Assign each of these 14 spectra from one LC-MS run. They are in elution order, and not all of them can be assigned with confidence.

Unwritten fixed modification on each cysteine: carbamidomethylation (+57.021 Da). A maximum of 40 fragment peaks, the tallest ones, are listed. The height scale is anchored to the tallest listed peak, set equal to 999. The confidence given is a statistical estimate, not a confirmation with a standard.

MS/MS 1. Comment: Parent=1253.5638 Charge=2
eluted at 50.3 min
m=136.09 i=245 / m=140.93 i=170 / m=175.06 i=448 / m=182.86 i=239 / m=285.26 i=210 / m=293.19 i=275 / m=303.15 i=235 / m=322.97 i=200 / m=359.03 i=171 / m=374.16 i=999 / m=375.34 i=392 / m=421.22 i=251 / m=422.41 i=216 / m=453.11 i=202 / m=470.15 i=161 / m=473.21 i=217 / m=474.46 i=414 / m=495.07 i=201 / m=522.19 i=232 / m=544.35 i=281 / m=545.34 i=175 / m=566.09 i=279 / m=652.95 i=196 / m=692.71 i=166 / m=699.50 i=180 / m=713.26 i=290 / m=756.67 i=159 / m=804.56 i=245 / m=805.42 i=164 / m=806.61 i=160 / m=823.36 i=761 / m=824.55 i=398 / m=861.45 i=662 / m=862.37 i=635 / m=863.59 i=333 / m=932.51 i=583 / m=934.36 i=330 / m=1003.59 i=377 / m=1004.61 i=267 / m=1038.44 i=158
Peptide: ETYEQTAGDEQSYAAGPYAVAQR picked at isotope +1
Assignment confidence: probable
Modified residues: none; Elemental formula: C107H157N29O41; Backbone bonds with an ion: 9 of 22; Protein: TonB-dependent receptor (HKX05_19900, A0A7Y7QYJ5); Stretches of unproven order: E1-A7, G8-Y13, G16-Y18
Assigned peaks: y3 at 374.16, b7 at 823.36, y8 at 861.45, y9 at 932.51, y1 at 175.06, b7 13C at 824.55, y10 at 1003.59, y5 at 544.35, y10 13C at 1004.61, Imm-Y at 136.09, y7 or y15-H2O++ at 804.56, y2 at 303.15, y4 at 473.21, y2-H2O at 285.26

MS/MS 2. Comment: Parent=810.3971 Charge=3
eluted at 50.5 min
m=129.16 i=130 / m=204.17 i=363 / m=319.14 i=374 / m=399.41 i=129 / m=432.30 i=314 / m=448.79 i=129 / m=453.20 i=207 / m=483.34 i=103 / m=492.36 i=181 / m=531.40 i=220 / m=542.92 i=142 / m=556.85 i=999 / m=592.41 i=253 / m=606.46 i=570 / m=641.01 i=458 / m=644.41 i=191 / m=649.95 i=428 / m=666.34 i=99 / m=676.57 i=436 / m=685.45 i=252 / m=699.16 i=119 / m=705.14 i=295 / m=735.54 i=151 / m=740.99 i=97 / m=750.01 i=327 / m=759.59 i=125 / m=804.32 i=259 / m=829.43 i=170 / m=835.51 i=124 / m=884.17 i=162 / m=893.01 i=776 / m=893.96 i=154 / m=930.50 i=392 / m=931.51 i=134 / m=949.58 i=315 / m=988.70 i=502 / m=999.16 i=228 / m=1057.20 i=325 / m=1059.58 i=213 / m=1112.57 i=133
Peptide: DSIHGRYPGEVSAEGNDIVIDGK picked at isotope +1
Assignment confidence: confident
Modified residues: none; Elemental formula: C103H162N30O38; Backbone bonds with an ion: 16 of 22; Protein: Glyceraldehyde-3-phosphate dehydrogenase (gapA, A0A147J2A9); Stretches of unproven order: D1-I3, G5-R6, P8-G9, G15-N16, G22-K23
Assigned peaks: b10++ or y11-H2O++ at 556.85, b17++ at 893.01, b11++ at 606.46, y19++ at 988.70, b13-H2O++ at 676.57, b12++ at 649.95, y9 at 930.50, y3 at 319.14, y2 at 204.17, b14++ at 750.01, y20++ at 1057.20, b18++ at 949.58, y4 at 432.30, y20+++ at 705.14, parent-H2O+++ at 804.32, b13++ at 685.45, b19++ at 999.16, y5 at 531.40, y10 at 1059.58, b4 at 453.20, y6 at 644.41, b9++ at 492.36, b7 at 829.43, y9 13C at 931.51, b10 at 1112.57, y1-H2O at 129.16, y7 at 759.59, b16++ at 835.51, b6 at 666.34, b14-H2O++ at 740.99

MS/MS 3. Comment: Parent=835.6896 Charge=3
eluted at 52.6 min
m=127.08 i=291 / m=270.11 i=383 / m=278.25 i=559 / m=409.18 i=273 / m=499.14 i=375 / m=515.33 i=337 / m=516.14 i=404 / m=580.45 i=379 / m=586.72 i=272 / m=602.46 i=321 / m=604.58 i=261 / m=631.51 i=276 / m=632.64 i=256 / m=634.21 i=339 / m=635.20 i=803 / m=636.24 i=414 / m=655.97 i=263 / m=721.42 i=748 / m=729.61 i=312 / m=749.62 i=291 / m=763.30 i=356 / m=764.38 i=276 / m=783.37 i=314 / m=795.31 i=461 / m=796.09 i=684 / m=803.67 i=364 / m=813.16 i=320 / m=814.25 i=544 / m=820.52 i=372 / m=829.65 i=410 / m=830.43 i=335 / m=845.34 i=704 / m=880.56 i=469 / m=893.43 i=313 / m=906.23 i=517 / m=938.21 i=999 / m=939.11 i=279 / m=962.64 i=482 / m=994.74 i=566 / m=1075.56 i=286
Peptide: GPDSCIDAVGCEAAAHGAADAVM[+15.9949]DK picked at isotope +1
Assignment confidence: probable
Modified residues: oxidation on M23; Elemental formula: C99H158N30O40S3; Backbone bonds with an ion: 11 of 24; Protein: Glutathione-dependent formaldehyde dehydrogenase (HKX05_19815, A0A7Y7QYK4); Stretches of unproven order: G1-D3, S4-C5, G10-E12, A14-H16, G17-A19, D20-V22, M23-K25
Assigned peaks: y19++ at 938.21, y17++ at 845.34, y20++ at 994.74, b19++ at 906.23, y18++ at 880.56, y16++ at 795.31, parent-H2O+++ at 829.65, b3 at 270.11, b5-H2O at 499.14, y9 at 893.43, a2 at 127.08, b12++ at 631.51, y3 at 409.18, y12++ at 586.72

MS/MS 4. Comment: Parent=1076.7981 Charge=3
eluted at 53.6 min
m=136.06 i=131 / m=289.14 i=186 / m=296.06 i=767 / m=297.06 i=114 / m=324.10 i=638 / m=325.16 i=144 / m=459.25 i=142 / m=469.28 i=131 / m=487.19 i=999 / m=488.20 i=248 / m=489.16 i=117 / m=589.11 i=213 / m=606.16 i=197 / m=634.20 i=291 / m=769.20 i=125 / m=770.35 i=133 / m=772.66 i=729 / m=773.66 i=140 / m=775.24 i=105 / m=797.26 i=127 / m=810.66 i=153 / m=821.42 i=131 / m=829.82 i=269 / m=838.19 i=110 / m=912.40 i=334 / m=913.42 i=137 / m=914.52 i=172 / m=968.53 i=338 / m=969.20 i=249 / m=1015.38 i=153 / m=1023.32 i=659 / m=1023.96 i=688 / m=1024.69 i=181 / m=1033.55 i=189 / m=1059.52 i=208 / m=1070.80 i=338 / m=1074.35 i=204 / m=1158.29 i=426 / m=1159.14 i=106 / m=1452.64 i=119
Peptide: CYYFYDPATPCNKREPGSGCSAIGGENR picked at isotope +2
Assignment confidence: possible
Could also be: CYYFYDPATPCN[+0.9840]KREPGSGCSAIGGENR picked at isotope +1 (unlikely); CYYFYDPATPCNKREPGSGCSAIGGEN[+0.9840]R picked at isotope +1 (unlikely)
The 1 Da shift has two readings: isotope or deamidation.
Assigned peaks for the first candidate: b3 at 487.19, a2 at 296.06, y22+++ at 772.66, y19++ at 1023.96, b2 at 324.10, y22++ at 1158.29, y26+++ at 968.53, b6 at 912.40, b4 at 634.20, b3 13C at 488.20, y20++ at 1074.35, a4 at 606.16, y2 at 289.14, y23+++ at 810.66, a3 at 459.25, b6 13C at 913.42, Imm-Y at 136.06, b5 at 797.26, y26++ at 1452.64, y16++ at 838.19

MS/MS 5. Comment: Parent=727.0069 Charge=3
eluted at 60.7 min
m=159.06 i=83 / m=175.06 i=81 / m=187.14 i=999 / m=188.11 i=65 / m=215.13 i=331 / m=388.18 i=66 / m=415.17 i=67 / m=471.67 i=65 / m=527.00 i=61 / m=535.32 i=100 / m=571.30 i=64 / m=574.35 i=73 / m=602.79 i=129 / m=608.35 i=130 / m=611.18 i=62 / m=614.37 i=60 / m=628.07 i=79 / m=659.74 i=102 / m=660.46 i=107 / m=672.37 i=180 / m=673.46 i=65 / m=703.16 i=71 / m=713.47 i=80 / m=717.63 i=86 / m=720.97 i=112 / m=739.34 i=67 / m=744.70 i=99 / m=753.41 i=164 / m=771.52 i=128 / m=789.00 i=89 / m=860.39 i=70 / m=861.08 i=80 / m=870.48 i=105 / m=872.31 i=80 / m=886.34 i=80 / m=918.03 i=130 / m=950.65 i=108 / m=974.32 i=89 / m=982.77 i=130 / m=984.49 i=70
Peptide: TLEDGSAWNGYNVVHM[+15.9949]AAAR picked at isotope +1
Assignment confidence: likely
Could also be: TLEDGSAWN[+0.9840]GYNVVHM[+15.9949]AAAR (unlikely)
The 1 Da shift has two readings: isotope or deamidation.
Assigned peaks for the first candidate: a2 at 187.14, b2 at 215.13, y6 at 672.37, y17++ at 918.03, y18++ at 982.77, y11++ at 602.79, y7 at 771.52, parent-H2O+++ at 720.97, y8 at 870.48, y12++ at 659.74, y5 at 535.32, b9 at 974.32, Imm-W at 159.06, y1 at 175.06, y10++ at 574.35, y9 at 984.49, y4 at 388.18, y6 13C at 673.46

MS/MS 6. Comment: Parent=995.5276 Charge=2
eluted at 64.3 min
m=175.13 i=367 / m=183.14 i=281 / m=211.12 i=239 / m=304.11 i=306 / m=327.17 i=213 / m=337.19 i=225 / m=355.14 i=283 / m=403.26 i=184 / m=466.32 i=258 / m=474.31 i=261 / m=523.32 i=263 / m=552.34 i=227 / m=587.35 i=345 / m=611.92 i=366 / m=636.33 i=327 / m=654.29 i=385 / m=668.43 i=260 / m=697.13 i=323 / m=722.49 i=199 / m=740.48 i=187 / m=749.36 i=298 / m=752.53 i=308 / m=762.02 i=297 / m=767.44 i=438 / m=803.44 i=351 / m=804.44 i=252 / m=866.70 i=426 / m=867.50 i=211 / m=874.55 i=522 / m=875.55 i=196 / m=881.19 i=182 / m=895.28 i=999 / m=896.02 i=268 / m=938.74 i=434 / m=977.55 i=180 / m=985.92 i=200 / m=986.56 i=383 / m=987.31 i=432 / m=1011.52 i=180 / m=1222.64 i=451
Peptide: LSGPIEGLPNHASELAVER picked at isotope +1
Assignment confidence: confident
Modified residues: none; Elemental formula: C86H141N25O29; Backbone bonds with an ion: 15 of 18; Protein: Probable glycine dehydrogenase (decarboxylating) subunit 1 (gcvPA, A0A7Y7UP87); Stretches of unproven order: I5-E6, P9-N10, S13-E14
Assigned peaks: y17++ at 895.28, y8 at 874.55, y11 at 1222.64, b8 at 767.44, y18++ at 938.74, y16++ at 866.70, b7 at 654.29, y1 at 175.13, y11++ at 611.92, y7 at 803.44, y5 at 587.35, b7-H2O at 636.33, y13++ at 697.13, y2 at 304.11, b8-H2O at 749.36, b4 at 355.14, b2-H2O at 183.14, y4 at 474.31, y12++ at 668.43, b4-H2O at 337.19, a4 at 327.17, parent-H2O++ at 985.92, y8 13C at 875.55, y3 at 403.26, y9 at 1011.52

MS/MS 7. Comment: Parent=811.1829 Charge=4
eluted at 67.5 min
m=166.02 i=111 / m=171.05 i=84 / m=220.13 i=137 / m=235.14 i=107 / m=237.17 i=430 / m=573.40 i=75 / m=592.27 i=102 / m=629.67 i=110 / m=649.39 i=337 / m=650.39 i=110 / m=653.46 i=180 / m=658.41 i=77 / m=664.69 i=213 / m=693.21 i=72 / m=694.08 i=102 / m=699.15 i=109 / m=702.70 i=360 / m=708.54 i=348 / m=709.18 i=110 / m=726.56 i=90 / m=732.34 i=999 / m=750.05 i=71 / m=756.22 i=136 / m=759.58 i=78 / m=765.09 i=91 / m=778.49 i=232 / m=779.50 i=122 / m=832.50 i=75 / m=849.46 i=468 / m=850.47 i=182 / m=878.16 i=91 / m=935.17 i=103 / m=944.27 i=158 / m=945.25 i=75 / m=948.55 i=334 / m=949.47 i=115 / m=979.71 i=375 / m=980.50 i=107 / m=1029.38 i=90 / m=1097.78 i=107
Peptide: VHPHLVPLDHPLAHVTGSTNAVVAEGNFVGR picked at isotope +1
Assignment confidence: probable
Modified residues: none; Elemental formula: C145H226N44O41; Backbone bonds with an ion: 10 of 30; Stretches of unproven order: V1-H2, P3-H10, P11-L12, A13-N20, N27-R31
Assigned peaks: b21+++ at 732.34, y8 at 849.46, b2 at 237.17, b20+++ at 708.54, y6 at 649.39, y9 at 948.55, y7 at 778.49, y8 13C at 850.47, y7 13C at 779.50, y9 13C at 949.47, y6 13C at 650.39, y19+++ at 629.67, b21++ at 1097.78, y5 at 592.27, b22+++ at 765.09, y13-H2O++ at 658.41, b10++ at 573.40

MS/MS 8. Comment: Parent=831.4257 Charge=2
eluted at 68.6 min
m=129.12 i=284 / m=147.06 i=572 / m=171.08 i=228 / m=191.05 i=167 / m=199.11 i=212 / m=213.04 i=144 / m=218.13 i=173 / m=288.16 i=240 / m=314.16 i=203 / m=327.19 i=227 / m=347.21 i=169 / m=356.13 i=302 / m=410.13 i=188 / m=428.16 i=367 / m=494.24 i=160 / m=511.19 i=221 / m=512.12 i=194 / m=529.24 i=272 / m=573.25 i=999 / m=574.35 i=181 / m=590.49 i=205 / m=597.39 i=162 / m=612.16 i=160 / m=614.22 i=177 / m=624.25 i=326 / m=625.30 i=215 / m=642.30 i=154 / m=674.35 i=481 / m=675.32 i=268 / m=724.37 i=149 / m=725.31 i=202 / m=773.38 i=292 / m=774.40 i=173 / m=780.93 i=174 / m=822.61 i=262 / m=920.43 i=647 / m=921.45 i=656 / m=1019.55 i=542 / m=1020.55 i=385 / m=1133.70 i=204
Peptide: TPDNTLVFVTPEEAK picked at isotope +1
Assignment confidence: confident
Modified residues: none; Elemental formula: C74H117N17O26; Backbone bonds with an ion: 12 of 14; Stretches of unproven order: T1-P2, P11-E12
Assigned peaks: y5 at 573.25, y8 at 920.43, y1 at 147.06, y9 at 1019.55, y6 at 674.35, y9 13C at 1020.55, b4 at 428.16, b6-H2O at 624.25, y7 at 773.38, y1-H2O at 129.12, b5 at 529.24, y6 13C at 675.32, a2 at 171.08, b5-H2O at 511.19, b2 at 199.11, b3 at 314.16, b4-H2O at 410.13, y5 13C at 574.35, a6 at 614.22, y7 13C at 774.40, y2 at 218.13, y3 at 347.21, b6 at 642.30, b7-NH3 at 724.37

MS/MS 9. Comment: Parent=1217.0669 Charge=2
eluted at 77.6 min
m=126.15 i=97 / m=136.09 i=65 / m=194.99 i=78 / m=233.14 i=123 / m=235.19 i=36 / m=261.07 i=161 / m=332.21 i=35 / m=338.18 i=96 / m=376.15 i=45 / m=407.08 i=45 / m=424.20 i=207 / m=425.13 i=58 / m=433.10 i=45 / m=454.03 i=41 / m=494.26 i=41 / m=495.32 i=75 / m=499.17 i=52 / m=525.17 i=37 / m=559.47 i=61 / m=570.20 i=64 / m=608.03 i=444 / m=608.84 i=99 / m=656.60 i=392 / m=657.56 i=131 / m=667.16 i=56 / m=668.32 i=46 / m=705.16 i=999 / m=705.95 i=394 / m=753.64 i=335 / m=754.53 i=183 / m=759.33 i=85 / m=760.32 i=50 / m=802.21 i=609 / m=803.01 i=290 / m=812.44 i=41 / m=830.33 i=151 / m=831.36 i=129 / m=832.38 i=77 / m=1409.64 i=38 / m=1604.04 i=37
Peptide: GYDPYYAPPPPPPVYQYEYR picked at isotope +1
Assignment confidence: likely
Assigned peaks: y11++ at 705.16, y13++ at 802.21, y10++ at 656.60, y12++ at 753.64, b7 at 830.33, y2 at 338.18, b6 at 759.33, Imm-Y at 136.09, b6 13C at 760.32, b4 at 433.10, b7-H2O at 812.44

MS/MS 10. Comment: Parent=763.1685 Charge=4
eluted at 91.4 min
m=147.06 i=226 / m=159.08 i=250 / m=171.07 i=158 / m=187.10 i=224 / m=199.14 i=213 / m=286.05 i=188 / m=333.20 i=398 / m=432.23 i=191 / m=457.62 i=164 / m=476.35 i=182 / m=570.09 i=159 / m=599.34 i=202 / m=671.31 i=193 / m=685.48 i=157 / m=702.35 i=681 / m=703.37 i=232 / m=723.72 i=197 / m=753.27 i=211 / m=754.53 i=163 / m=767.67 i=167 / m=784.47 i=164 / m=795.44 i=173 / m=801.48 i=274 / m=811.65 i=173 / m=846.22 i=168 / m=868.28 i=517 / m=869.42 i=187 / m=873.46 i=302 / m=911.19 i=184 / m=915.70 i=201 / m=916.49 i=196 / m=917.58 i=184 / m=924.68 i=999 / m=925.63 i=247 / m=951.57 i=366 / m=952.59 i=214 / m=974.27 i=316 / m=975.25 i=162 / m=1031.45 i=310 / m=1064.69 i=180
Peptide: GEAQGRPVGVIVDKTGGLLVADDVGNVVWK picked at isotope +1
Assignment confidence: confident
Modified residues: none; Elemental formula: C135H222N38O42; Backbone bonds with an ion: 17 of 29; Stretches of unproven order: G1-E2, A3-R6, P7-V8, G9-V10, V12-T15, G25-V27
Assigned peaks: b19++ at 924.68, y6 at 702.35, b18++ at 868.28, y2 at 333.20, b10 at 951.57, b20++ at 974.27, y9 at 1031.45, b27+++ at 873.46, y7 at 801.48, Imm-W at 159.08, y6 13C at 703.37, y1 at 147.06, b2 at 187.10, b10 13C at 952.59, b6 at 599.34, b19-H2O++ at 915.70, y8 at 916.49, y3 at 432.23, b10++ at 476.35, b11 at 1064.69, b17++ at 811.65, b8 at 795.44, y7-NH3 at 784.47, b15++ at 754.53

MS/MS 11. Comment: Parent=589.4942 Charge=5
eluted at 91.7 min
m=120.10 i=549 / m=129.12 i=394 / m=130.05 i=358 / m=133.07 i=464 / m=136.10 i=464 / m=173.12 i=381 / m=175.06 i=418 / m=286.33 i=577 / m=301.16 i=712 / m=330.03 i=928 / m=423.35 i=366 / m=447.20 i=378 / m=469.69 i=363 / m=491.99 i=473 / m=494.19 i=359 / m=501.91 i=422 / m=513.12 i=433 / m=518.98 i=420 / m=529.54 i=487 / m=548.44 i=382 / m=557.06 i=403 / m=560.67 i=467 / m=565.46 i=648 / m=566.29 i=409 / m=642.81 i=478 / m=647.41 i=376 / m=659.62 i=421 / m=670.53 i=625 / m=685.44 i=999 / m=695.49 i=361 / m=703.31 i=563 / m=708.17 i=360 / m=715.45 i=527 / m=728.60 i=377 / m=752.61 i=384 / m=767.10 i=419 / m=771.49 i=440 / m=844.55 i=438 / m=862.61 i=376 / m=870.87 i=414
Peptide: YHVIETEGGHMDYAPLDGIEDAILKR picked at isotope +1
Assignment confidence: probable
Modified residues: none; Elemental formula: C130H200N34O42S; Backbone bonds with an ion: 6 of 25; Protein: Glucokinase (glk, A0A7Y7UQE6); Stretches of unproven order: Y1-H2, V3-Y13, A14-I19, D21-A22, I23-K25
Assigned peaks: b2 at 301.16, y6 at 715.45, y4 at 529.54, Imm-Y at 136.10, y7 at 844.55, b13++ at 767.10, y1 at 175.06

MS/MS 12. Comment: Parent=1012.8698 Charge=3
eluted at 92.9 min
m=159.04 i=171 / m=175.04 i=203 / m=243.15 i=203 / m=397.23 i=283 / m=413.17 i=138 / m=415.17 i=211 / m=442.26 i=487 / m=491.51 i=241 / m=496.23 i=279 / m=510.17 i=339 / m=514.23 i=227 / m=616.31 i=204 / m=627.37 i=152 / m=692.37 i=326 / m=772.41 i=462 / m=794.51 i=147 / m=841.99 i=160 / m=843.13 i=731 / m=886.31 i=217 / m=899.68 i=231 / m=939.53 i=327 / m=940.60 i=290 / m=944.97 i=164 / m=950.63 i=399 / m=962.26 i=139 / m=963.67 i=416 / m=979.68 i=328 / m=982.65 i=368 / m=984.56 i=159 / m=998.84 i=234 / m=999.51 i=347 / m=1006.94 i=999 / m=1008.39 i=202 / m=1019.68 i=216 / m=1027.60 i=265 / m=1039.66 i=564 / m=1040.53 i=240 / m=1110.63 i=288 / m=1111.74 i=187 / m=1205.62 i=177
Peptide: VSVDLIGDKANRDWDIQAGPIGVVNLDR picked at isotope +1
Assignment confidence: probable
Modified residues: none; Elemental formula: C132H215N39O43; Backbone bonds with an ion: 14 of 27; Stretches of unproven order: V3-L5, G7-A10, N11-D13, W14-D15, P20-I21, G22-V23, V24-D27
Assigned peaks: parent-H2O+++ at 1006.94, b15++ at 843.13, y10 at 1039.66, y7 at 772.41, b17++ at 963.67, y26+++ at 950.63, y9 at 982.65, b18++ at 999.51, y27+++ at 979.68, b13++ at 692.37, y11 at 1110.63, b5-H2O at 496.23, b19++ at 1027.60, y10 13C at 1040.53, b16++ at 899.68, b5 at 514.23, y18++ at 1019.68, y5 at 616.31, y1 at 175.04, y11 13C at 1111.74, Imm-W at 159.04, b6 at 627.37

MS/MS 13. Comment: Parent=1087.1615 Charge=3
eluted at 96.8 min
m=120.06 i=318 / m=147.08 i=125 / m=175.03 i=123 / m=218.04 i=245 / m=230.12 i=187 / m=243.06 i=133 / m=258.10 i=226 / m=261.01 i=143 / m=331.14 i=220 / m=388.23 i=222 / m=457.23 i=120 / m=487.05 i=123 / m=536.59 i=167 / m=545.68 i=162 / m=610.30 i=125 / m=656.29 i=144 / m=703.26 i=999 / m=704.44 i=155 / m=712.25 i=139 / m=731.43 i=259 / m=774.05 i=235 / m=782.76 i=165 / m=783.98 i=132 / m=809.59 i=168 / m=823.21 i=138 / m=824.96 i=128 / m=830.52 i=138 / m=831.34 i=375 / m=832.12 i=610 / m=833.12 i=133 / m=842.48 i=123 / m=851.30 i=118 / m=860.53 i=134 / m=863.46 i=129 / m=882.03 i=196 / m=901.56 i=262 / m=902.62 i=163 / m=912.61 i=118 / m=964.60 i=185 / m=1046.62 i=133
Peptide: NQGAN[+0.9840]GAFNNTFFLTPCPTGNATCPAGGFVR
Assignment confidence: possible
Could also be: NQGANGAFN[+0.9840]NTFFLTPCPTGNATCPAGGFVR (unlikely); NQGANGAFNN[+0.9840]TFFLTPCPTGNATCPAGGFVR (unlikely)
Protein: TonB-dependent receptor (HKX05_19900, A0A7Y7QYJ5)
Assigned peaks for the first candidate: y7 at 703.26, y16++ at 831.34, Imm-F at 120.06, y15-H2O++ at 774.05, y17++ at 882.03, y9 at 964.60, y15++ at 782.76, y7 13C at 704.44, b2 at 243.06, y8 at 863.46, y1 at 175.03

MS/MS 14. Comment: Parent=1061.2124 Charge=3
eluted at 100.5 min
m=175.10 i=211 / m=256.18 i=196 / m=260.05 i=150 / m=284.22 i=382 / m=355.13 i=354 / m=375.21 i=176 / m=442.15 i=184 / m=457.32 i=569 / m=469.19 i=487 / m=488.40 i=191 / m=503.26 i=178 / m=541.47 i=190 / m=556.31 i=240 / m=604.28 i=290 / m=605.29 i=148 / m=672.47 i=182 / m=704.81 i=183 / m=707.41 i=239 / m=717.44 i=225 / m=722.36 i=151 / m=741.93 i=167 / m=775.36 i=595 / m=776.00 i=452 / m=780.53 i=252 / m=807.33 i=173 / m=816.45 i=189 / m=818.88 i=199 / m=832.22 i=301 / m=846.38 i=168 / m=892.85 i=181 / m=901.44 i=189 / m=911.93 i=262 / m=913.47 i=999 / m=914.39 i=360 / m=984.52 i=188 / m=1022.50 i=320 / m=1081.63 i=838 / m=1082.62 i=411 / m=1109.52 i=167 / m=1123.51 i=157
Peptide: AGMIGGSTAERELASLSPWANPAPVITAQER picked at isotope +1
Assignment confidence: probable
Modified residues: none; Elemental formula: C137H222N40O45S; Backbone bonds with an ion: 11 of 30; Stretches of unproven order: A1-M3, I4-L16, P18-N21, A28-E30
Assigned peaks: y8 at 913.47, y10 at 1081.63, y14++ at 775.36, y8++ at 457.32, b6-H2O at 469.19, y10 13C at 1082.62, y8 13C at 914.39, b4-H2O at 355.13, y5 at 604.28, b7-H2O at 556.31, b15-H2O++ at 707.41, y6 at 717.44, y1 at 175.10, y15++ at 818.88, y10++ at 541.47, y7 at 816.45, y9 at 984.52, y4 at 503.26, b3 at 260.05, y5 13C at 605.29

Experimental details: Organisms in this study: Rhizobium sp. Leaf68 and Sphingomonas sp. Leaf257. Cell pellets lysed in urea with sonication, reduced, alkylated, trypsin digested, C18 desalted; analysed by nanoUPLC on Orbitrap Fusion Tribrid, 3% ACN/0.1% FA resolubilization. Protease used: trypsin. MS instrument: Orbitrap Fusion | fragmentation: HCD. Fragment m/z values are accurate only to about 0.5.